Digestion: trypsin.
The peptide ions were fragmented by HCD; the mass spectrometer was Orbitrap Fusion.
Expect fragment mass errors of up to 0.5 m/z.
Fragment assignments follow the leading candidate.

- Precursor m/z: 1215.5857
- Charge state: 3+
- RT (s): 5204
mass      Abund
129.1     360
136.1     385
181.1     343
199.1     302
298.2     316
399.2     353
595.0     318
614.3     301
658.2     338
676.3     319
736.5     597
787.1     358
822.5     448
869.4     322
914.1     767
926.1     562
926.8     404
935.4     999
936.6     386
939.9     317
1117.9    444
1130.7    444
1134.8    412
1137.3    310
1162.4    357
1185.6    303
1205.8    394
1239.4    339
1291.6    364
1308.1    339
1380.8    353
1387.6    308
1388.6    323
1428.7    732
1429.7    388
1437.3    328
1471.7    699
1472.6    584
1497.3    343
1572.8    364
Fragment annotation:
298.2: y(4)^2
399.2: y(6)^2 +DS
614.3: y(11)^2
1471.7: y(13) +PF
736.5: y(13)^2
1572.8: y(14) +T
787.1: y(14)^2
1185.6: y(22)^2
822.5: b(8)
1162.4: b(11) +INL
129.1: y(1)-H2O
676.3: b(7)-H2O
935.4: b(9) or y(17)^2
136.1: immonium Y
1472.6: y(13) M+1
Candidates:
- TTTTASMQINLNSSDPLPTVTPFSASNADSYNK[Carbamyl]K (0.25)
Observed mass: 3643.735 Da